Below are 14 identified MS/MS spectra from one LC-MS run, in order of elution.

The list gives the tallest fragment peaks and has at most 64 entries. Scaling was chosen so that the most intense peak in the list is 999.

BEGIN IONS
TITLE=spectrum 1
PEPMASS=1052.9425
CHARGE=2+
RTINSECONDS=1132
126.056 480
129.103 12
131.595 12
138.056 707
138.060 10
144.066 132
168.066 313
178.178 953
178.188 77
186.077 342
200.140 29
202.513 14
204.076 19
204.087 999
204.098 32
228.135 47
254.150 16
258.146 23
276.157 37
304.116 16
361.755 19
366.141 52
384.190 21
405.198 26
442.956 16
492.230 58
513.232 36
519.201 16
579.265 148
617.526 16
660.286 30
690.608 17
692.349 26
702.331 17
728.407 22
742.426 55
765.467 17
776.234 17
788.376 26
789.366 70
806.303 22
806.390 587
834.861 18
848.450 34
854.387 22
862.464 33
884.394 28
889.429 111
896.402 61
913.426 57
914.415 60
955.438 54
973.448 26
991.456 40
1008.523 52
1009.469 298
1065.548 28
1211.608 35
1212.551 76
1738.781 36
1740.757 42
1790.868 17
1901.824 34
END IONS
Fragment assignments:
- y1-H2O+, 129.103
- oxonium HexNAc fragment, 138.056
- oxonium HexNAc fragment, 144.066
- oxonium HexNAc-2H2O, 168.066
- oxonium HexNAc-H2O, 186.077
- a2+, 200.140
- oxonium HexNAc, 204.087
- b2+, 228.135
- y2-H2O+, 258.146
- y2+, 276.157
- internal SSE, 304.116
- oxonium HexHexNAc, 366.141
- b4-H2O+, 384.190
- y3+, 405.198
- y4+, 492.230
- b5-H2O+, 513.232
- y5+, 579.265
- b6+, 660.286
- y6+, 692.349
- Y0+, 806.390
- Y1+, 1009.469
- Y2+, 1212.551
Hits:
1) N[Glycan:HexNAc4Hex3]ISSEEK | probable
Formula: C82H137N13O50
Calculated mass: 2103.8577 Da
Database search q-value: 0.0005

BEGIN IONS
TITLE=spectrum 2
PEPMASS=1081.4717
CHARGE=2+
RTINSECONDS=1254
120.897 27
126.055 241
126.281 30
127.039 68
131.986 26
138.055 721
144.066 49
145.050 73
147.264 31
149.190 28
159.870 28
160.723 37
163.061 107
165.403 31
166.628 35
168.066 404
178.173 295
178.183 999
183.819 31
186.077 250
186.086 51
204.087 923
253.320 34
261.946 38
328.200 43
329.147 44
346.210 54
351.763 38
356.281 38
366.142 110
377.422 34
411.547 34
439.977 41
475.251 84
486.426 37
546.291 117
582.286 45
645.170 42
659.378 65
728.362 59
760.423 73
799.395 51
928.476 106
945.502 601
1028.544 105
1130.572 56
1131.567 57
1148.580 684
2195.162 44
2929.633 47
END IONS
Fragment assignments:
- oxonium HexNAc fragment, 138.055
- oxonium HexNAc fragment, 144.066
- oxonium HexNAc-2H2O, 168.066
- oxonium HexNAc-H2O, 186.077
- b2+, 186.086
- oxonium HexNAc, 204.087
- y3-H2O+, 328.200
- internal AEQ, 329.147
- y3+, 346.210
- oxonium HexHexNAc, 366.142
- y4+, 475.251
- y5+, 546.291
- b6-H2O+, 582.286
- y6+, 659.378
- b7+, 728.362
- y7+, 760.423
- b8+, 799.395
- Y0+, 945.502
- Y1+, 1148.580
Hits:
1) N[Glycan:HexNAc2Hex5]ATLAEQAK | probable
Formula: C85H144N14O50
Calculated mass: 2160.9156 Da
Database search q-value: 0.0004

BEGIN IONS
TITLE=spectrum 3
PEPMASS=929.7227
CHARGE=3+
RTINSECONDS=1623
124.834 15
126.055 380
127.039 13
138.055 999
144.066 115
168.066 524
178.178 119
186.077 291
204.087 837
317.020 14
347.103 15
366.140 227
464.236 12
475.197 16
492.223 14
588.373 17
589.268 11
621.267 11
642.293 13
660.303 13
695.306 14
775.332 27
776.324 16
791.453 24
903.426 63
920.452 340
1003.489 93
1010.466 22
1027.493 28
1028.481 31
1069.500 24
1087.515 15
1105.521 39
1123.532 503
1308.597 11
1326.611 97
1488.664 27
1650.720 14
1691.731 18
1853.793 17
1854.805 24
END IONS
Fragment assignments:
- oxonium HexNAc fragment, 138.055
- oxonium HexNAc fragment, 144.066
- oxonium HexNAc-2H2O, 168.066
- oxonium HexNAc-H2O, 186.077
- oxonium HexNAc, 204.087
- oxonium HexHexNAc, 366.140
- y4-NH3+, 475.197
- y4+, 492.223
- b5+, 589.268
- y5+, 621.267
- b6-H2O+, 642.293
- b6+, 660.303
- Y0+, 920.452
- Y1+, 1123.532
- Y2+, 1326.611
- Y3+, 1488.664
- Y4+, 1650.720
Hits:
1) LSVEC[Carbamidomethyl]AN[Glycan:HexNAc6Hex4]K | probable
Formula: C109H183N17O64S
Calculated mass: 2786.1309 Da
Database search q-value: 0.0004

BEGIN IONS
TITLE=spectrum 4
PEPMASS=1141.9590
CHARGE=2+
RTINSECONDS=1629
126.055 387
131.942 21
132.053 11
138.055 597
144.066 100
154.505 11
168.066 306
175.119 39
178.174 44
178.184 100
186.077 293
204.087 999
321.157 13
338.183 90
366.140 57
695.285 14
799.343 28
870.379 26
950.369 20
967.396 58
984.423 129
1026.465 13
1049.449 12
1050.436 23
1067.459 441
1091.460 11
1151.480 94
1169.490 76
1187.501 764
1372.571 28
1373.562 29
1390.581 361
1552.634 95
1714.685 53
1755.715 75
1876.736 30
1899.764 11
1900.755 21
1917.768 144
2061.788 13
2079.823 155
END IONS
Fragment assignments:
- oxonium HexNAc fragment, 138.055
- oxonium HexNAc fragment, 144.066
- oxonium HexNAc-2H2O, 168.066
- y1+, 175.119
- oxonium HexNAc-H2O, 186.077
- oxonium HexNAc, 204.087
- y2-NH3+, 321.157
- y2+, 338.183
- oxonium HexHexNAc, 366.140
- y5-NH3+, 695.285
- y6+, 799.343
- y7+, 870.379
- Y0+, 984.423
- Y1+, 1187.501
- Y2+, 1390.581
- Y3+, 1552.634
- Y4+, 1714.685
- Y5+, 1876.736
Hits:
1) N[Glycan:HexNAc4Hex3]ASNMEYR | probable
Formula: C89H143N17O50S
Calculated mass: 2281.8890 Da
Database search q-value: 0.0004

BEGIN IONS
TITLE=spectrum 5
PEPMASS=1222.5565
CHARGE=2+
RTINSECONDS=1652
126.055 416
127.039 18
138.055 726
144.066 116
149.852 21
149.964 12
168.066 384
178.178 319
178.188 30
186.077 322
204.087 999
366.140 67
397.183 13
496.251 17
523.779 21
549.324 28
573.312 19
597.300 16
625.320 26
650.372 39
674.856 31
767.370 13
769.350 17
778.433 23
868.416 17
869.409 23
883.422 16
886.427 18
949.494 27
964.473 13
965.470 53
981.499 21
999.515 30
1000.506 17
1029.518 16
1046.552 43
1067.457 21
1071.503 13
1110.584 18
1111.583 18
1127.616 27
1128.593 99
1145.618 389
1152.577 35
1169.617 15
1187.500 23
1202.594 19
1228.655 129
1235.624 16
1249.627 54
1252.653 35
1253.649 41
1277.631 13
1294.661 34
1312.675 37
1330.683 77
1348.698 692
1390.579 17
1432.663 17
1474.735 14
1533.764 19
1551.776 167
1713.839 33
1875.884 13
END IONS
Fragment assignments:
- oxonium HexNAc fragment, 138.055
- oxonium HexNAc fragment, 144.066
- oxonium HexNAc-2H2O, 168.066
- oxonium HexNAc-H2O, 186.077
- oxonium HexNAc, 204.087
- oxonium HexHexNAc, 366.140
- internal PGNQ, 397.183
- b5+, 496.251
- y10++, 523.779
- y5+, 549.324
- Y0++, 573.312
- b6+, 597.300
- y6+, 650.372
- Y1++, 674.856
- b8-H2O+, 767.370
- y7+, 778.433
- b9-H2O+, 868.416
- b9-NH3+, 869.409
- b9+, 886.427
- y9+, 949.494
- b10-H2O+, 981.499
- b10+, 999.515
- y10-NH3+, 1029.518
- y10+, 1046.552
- Y0+, 1145.618
- Y1+, 1348.698
- Y2+, 1551.776
- Y3+, 1713.839
- Y4+, 1875.884
Hits:
1) VPGN[Glycan:HexNAc4Hex3]QTSTTLK | probable
Formula: C98H166N18O53
Calculated mass: 2443.0848 Da
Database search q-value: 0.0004

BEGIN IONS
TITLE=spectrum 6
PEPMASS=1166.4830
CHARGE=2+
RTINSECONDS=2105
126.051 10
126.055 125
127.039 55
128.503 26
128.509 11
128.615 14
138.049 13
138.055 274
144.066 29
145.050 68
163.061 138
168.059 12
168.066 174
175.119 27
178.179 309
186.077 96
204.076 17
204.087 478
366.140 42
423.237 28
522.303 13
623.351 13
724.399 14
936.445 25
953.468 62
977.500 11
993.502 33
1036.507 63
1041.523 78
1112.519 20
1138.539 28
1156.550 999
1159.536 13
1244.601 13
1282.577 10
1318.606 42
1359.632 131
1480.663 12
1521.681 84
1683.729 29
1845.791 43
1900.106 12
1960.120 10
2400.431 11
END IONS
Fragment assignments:
- oxonium HexNAc fragment, 138.055
- oxonium HexNAc fragment, 144.066
- oxonium HexNAc-2H2O, 168.066
- y1+, 175.119
- oxonium HexNAc-H2O, 186.077
- oxonium HexNAc, 204.087
- oxonium HexHexNAc, 366.140
- y3+, 423.237
- y4+, 522.303
- y5+, 623.351
- y6+, 724.399
- Y0+, 953.468
- Y1+, 1156.550
- Y2+, 1359.632
- Y3+, 1521.681
- Y4+, 1683.729
- Y5+, 1845.791
Hits:
1) DN[Glycan:HexNAc2Hex6]TTVFTR | probable
Formula: C92H150N14O55
Calculated mass: 2330.9371 Da
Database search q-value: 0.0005

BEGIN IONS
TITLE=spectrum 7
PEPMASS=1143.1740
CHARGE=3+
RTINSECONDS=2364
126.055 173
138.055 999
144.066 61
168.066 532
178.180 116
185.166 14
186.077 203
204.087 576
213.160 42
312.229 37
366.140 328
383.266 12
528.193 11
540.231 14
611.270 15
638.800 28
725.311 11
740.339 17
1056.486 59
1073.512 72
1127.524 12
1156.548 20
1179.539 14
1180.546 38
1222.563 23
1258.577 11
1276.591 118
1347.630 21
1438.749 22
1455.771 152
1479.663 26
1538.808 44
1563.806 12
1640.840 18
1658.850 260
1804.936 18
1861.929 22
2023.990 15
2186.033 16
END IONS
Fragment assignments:
- oxonium HexNAc fragment, 138.055
- oxonium HexNAc fragment, 144.066
- oxonium HexNAc-2H2O, 168.066
- a2+, 185.166
- oxonium HexNAc-H2O, 186.077
- oxonium HexNAc, 204.087
- b2+, 213.160
- b3+, 312.229
- oxonium HexHexNAc, 366.140
- b4+, 383.266
- oxonium Hex2HexNAc, 528.193
- internal PPSEE, 540.231
- internal PPSEEA, 611.270
- y10-NH3+, 1056.486
- y10+, 1073.512
- y11-NH3+, 1127.524
- Y0+, 1455.771
- Y1+, 1658.850
- Y1+Fuc+, 1804.936
- Y2+, 1861.929
- Y3+, 2023.990
- Y4+, 2186.033
Hits:
1) VLVAPPSEEANTTK, glycosylated (about 1972 Da of glycan, composition uncertain) | probable

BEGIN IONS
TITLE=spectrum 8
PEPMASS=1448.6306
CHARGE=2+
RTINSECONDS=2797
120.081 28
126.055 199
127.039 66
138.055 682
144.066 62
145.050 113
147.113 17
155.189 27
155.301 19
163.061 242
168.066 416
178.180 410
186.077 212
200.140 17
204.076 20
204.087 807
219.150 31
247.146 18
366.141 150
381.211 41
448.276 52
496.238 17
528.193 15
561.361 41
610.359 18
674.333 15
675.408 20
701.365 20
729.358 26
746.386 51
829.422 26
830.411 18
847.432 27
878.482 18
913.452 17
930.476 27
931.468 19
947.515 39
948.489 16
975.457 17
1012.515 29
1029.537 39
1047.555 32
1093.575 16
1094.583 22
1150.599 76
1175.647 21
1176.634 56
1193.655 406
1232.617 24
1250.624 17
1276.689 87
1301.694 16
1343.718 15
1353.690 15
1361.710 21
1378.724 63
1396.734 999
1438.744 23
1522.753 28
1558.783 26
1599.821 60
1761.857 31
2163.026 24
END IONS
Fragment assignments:
- imm(F), 120.081
- oxonium HexNAc fragment, 138.055
- oxonium HexNAc fragment, 144.066
- y1+, 147.113
- oxonium HexNAc-2H2O, 168.066
- oxonium HexNAc-H2O, 186.077
- oxonium HexNAc, 204.087
- a2+, 219.150
- b2+, 247.146
- oxonium HexHexNAc, 366.141
- y4+, 448.276
- oxonium Hex2HexNAc, 528.193
- y5+, 561.361
- y6+, 675.408
- b7-NH3+, 729.358
- b7+, 746.386
- b8-H2O+, 829.422
- b8-NH3+, 830.411
- b8+, 847.432
- b9-H2O+, 930.476
- b9-NH3+, 931.468
- y9+, 947.515
- b9+, 948.489
- b10-H2O+, 1029.537
- b10+, 1047.555
- y10+, 1094.583
- Y0+, 1193.655
- Y1+, 1396.734
- Y2+, 1599.821
- Y3+, 1761.857
Hits:
1) VFGSQN[Glycan:HexNAc2Hex8]LTTVK | probable
Formula: C117H194N16O67
Calculated mass: 2895.2265 Da
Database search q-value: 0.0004

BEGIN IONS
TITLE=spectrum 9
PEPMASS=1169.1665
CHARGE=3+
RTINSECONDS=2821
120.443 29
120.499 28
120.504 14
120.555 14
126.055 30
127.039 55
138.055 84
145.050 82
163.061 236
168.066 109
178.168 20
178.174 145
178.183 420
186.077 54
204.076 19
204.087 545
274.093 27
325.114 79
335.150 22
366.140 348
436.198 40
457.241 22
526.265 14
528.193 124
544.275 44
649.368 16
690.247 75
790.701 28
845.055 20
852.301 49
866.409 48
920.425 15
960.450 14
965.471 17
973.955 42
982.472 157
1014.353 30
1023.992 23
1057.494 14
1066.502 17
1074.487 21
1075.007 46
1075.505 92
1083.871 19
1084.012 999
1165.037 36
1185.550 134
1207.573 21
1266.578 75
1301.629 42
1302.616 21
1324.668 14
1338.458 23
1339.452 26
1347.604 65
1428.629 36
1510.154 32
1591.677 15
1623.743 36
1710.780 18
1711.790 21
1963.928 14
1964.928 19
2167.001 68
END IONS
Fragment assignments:
- oxonium HexNAc fragment, 138.055
- oxonium HexNAc-2H2O, 168.066
- oxonium HexNAc-H2O, 186.077
- oxonium HexNAc, 204.087
- y2+, 335.150
- oxonium HexHexNAc, 366.140
- y3+, 436.198
- b4+, 457.241
- b5-H2O+, 526.265
- oxonium Hex2HexNAc, 528.193
- b5+, 544.275
- Y2+++, 790.701
- b9+, 960.450
- Y0++, 982.472
- b10+, 1074.487
- Y1++, 1084.012
- Y2++, 1185.550
- Y3++, 1266.578
- b12+, 1301.629
- Y4++, 1347.604
- Y5++, 1428.629
- Y0+, 1963.928
- Y0+ isotope, 1964.928
- Y1+, 2167.001
Hits:
1) VTQQSPTSMNQVNLTC[Carbamidomethyl]R plus an N-glycan near 1541 Da; its composition is open, taking the precursor as the M+1 isotope peak | probable

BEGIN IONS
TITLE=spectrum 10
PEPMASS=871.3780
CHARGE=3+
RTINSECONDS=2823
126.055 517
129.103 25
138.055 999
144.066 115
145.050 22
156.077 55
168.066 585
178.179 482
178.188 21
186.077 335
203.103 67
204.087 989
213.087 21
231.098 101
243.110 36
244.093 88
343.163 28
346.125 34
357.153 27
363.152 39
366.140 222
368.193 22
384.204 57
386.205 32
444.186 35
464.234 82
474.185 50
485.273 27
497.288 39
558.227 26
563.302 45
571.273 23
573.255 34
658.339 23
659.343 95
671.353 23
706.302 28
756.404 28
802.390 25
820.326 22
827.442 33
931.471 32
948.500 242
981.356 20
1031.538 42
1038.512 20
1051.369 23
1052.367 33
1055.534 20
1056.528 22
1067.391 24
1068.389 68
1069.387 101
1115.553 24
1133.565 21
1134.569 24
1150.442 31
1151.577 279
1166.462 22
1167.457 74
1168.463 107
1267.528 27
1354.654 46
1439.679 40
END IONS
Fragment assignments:
- y1-H2O+, 129.103
- oxonium HexNAc fragment, 138.055
- oxonium HexNAc fragment, 144.066
- oxonium HexNAc-2H2O, 168.066
- oxonium HexNAc-H2O, 186.077
- oxonium HexNAc, 204.087
- oxonium HexHexNAc, 366.140
- b4-H2O+, 368.193
- b4+, 386.205
- y3+, 464.234
- b5+, 485.273
- y4+, 563.302
- b6+, 671.353
- b7+, 802.390
- Y0+, 948.500
- Y1+, 1151.577
- Y2+, 1354.654
Hits:
1) N[Glycan:HexNAc5Hex4]ATVVWMK | probable
Formula: C107H174N16O56S
Calculated mass: 2611.0980 Da
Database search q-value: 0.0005

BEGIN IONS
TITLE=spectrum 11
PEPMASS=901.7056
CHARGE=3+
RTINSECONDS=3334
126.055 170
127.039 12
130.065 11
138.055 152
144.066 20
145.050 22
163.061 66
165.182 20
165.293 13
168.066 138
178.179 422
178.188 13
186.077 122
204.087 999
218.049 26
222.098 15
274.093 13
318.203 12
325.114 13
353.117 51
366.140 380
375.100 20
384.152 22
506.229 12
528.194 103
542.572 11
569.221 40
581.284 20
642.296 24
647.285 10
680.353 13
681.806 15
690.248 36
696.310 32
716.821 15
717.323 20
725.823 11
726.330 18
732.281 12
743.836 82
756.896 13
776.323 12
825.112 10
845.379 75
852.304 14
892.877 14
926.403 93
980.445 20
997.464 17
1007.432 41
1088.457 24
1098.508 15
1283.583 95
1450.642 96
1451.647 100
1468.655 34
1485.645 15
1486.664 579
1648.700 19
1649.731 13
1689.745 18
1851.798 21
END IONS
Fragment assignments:
- oxonium HexNAc fragment, 138.055
- oxonium HexNAc fragment, 144.066
- oxonium HexNAc-2H2O, 168.066
- oxonium HexNAc-H2O, 186.077
- oxonium HexNAc, 204.087
- oxonium HexHexNAc, 366.140
- oxonium Hex2HexNAc, 528.194
- y4+, 581.284
- Y0++, 642.296
- y5+, 680.353
- Y1++, 743.836
- Y2++, 845.379
- Y3++, 926.403
- y8-NH3+, 980.445
- y8+, 997.464
- Y4++, 1007.432
- Y5++, 1088.457
- y9+, 1098.508
- Y0+, 1283.583
- Y1+, 1486.664
- Y2+, 1689.745
- Y3+, 1851.798
Hits:
1) N[Glycan:HexNAc3Hex5]ATGMEVGWYR | probable
Formula: C110H171N19O57S
Calculated mass: 2702.0787 Da
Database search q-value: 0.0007

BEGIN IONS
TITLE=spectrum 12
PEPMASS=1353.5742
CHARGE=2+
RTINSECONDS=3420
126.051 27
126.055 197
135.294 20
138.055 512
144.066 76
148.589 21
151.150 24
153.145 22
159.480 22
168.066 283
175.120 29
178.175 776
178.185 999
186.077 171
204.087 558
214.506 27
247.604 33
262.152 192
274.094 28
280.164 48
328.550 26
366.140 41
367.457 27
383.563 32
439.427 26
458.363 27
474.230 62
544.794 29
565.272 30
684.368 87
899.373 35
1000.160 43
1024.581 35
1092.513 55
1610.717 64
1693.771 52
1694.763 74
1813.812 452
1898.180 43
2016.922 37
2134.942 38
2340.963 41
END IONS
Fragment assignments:
- oxonium HexNAc fragment, 138.055
- oxonium HexNAc fragment, 144.066
- oxonium HexNAc-2H2O, 168.066
- y1+, 175.120
- oxonium HexNAc-H2O, 186.077
- oxonium HexNAc, 204.087
- y2+, 262.152
- oxonium HexHexNAc, 366.140
- y4+, 474.230
- y6+, 684.368
- y9+, 1092.513
- Y0+, 1610.717
- Y1+, 1813.812
- Y4+, 2340.963
Hits:
1) FEN[Glycan:HexNAc3Hex3]QTC[Carbamidomethyl]FPLPDSR | probable
Formula: C112H172N22O53S
Calculated mass: 2705.1161 Da
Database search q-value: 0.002

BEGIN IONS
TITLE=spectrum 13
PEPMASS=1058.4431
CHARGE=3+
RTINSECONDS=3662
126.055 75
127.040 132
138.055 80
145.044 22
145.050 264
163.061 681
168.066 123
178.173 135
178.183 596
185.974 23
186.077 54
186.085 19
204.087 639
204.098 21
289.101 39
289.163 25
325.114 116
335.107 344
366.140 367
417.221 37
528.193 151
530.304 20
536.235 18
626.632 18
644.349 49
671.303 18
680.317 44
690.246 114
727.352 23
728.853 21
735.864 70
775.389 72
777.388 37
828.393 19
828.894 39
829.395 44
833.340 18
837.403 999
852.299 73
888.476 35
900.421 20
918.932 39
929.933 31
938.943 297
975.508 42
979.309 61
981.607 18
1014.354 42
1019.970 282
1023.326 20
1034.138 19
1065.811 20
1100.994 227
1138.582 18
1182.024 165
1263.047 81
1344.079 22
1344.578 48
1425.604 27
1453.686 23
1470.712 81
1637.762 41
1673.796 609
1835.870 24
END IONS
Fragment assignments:
- oxonium HexNAc fragment, 138.055
- oxonium HexNAc-2H2O, 168.066
- oxonium HexNAc-H2O, 186.077
- oxonium HexNAc, 204.087
- y2+, 289.163
- oxonium HexHexNAc, 366.140
- y3+, 417.221
- oxonium Hex2HexNAc, 528.193
- y4+, 530.304
- y5+, 644.349
- Y3+++, 680.317
- Y0++, 735.864
- y6+, 775.389
- Y1++, 837.403
- y7+, 888.476
- Y2++, 938.943
- y8+, 975.508
- Y3++, 1019.970
- Y4++, 1100.994
- Y5++, 1182.024
- Y0+, 1470.712
- Y1+, 1673.796
Hits:
1) FAN[Glycan:HexNAc2Hex8]YSIMNLQNR | probable
Formula: C128H205N21O69S
Calculated mass: 3172.2899 Da
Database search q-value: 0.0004

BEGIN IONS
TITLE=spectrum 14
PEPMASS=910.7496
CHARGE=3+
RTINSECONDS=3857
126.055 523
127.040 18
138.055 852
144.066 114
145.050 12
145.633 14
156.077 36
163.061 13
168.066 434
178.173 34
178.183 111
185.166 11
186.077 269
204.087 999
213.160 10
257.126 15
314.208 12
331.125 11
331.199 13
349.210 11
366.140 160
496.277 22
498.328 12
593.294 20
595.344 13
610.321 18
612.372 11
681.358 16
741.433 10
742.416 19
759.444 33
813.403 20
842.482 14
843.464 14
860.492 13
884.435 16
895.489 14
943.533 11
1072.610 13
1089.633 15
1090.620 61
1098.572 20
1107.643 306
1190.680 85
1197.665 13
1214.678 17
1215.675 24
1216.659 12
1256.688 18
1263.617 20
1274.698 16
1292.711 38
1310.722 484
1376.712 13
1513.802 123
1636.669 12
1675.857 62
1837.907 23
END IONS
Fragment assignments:
- oxonium HexNAc fragment, 138.055
- oxonium HexNAc fragment, 144.066
- oxonium HexNAc-2H2O, 168.066
- a2+, 185.166
- oxonium HexNAc-H2O, 186.077
- oxonium HexNAc, 204.087
- b2+, 213.160
- b3+, 314.208
- y3-H2O+, 331.199
- y3+, 349.210
- oxonium HexHexNAc, 366.140
- y4+, 496.277
- b5+, 498.328
- y5-NH3+, 593.294
- b6-NH3+, 595.344
- y5+, 610.321
- b6+, 612.372
- y6+, 681.358
- b7-H2O+, 741.433
- b7-NH3+, 742.416
- b7+, 759.444
- b8-H2O+, 842.482
- b8-NH3+, 843.464
- b8+, 860.492
- y8+, 895.489
- b9-H2O+, 943.533
- Y0+, 1107.643
- Y1+, 1310.722
- Y2+, 1513.802
- Y3+, 1675.857
- Y4+, 1837.907
Hits:
1) VLTLAN[Glycan:HexNAc4Hex5]FTTK | probable
Formula: C113H188N16O60
Calculated mass: 2729.2152 Da
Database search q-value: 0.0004

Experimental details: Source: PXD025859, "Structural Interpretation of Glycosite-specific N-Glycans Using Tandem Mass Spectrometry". Proteins reduced (DTT), alkylated (iodoacetamide), trypsin digested twice, desalted on C18/HLB; intact glycopeptides enriched by Oasis MAX and/or ZIC-HILIC in different orders; some treated with exoglycosidases; LC-MS/MS on Orbitrap Fusion Lumos with stepped collision energy. Sample conditions: organism: Mus musculus; material: brain; treatment: fucosidase. For digestion, trypsin was used. MS2 spectra: HCD, acquired on Orbitrap Fusion Lumos.